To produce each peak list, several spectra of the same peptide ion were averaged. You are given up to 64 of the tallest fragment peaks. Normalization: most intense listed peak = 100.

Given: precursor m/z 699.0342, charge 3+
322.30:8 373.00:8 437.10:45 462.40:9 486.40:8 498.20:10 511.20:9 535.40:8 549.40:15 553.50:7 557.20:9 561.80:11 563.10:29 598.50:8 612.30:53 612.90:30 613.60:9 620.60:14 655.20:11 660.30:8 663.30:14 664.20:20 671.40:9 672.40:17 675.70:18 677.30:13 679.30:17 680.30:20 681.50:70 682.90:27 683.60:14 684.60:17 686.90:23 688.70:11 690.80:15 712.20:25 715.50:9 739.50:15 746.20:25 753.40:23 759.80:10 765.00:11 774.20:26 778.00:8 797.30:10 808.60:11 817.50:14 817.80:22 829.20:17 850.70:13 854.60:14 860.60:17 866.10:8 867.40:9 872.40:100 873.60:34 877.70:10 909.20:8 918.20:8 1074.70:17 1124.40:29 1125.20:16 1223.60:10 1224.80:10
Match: M[Oxidation]LYESLLEEVPILSSLDK (0.90)
Mods: oxidation on M1
Elemental formula: C94H155N19O32S
Source protein: cAMP-dependent protein kinase regulatory subunit (cgs1, P36600)
Position in protein: 267-284
Taxon: Schizosaccharomyces pombe
Order not shown by the fragments: M1-L2, Y3-L6, L7-E9, P11-L13, S15-K18
Fragment matches: 437.10 y8++, 486.40 y9++, 549.40 y5, 612.30 b10++, 753.40 b6, 765.00 b13-H2O++, 774.20 b13++, 817.50 b14++, 872.40 y8, 873.60 y8 iso1, 918.20 y16++, 1124.40 b9, 1223.60 b10

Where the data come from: The biological material was derived from Schizosaccharomyces pombe. Fragmentation was carried out by CID. Fragment masses are of low resolution, good to about 0.5 m/z.